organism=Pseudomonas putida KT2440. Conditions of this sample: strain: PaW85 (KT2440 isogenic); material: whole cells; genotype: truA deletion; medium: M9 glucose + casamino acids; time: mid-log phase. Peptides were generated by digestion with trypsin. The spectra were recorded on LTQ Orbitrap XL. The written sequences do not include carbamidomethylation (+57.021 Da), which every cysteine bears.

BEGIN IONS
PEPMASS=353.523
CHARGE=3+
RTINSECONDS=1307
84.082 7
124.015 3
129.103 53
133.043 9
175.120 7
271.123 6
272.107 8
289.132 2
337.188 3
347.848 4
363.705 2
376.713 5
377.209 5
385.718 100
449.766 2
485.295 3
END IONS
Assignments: 175.120 is y1 | 485.295 is y4 | 337.188 is y6^2 | 385.718 is y7^2 | 449.766 is y8^2 | 289.132 is b2 | 376.713 is y7-H2O^2 | 377.209 is y7-NH3^2 | 271.123 is b2-H2O | 272.107 is b2-NH3 | 133.043 is a1 | 347.848 is precursor-NH3^3 | 84.082 is imm. K-NH3
Rank 1: CKPTSPGRR
Certainty: almost certain
Mods: only the fixed ones
Molecular formula: C42H75N17O13S
Bonds covered: 5 of 8
From protein: Large ribosomal subunit protein uL2 (rplB, Q88QN2)
Residues: 6-14
Order not shown by the fragments: T4-S5, P6-R8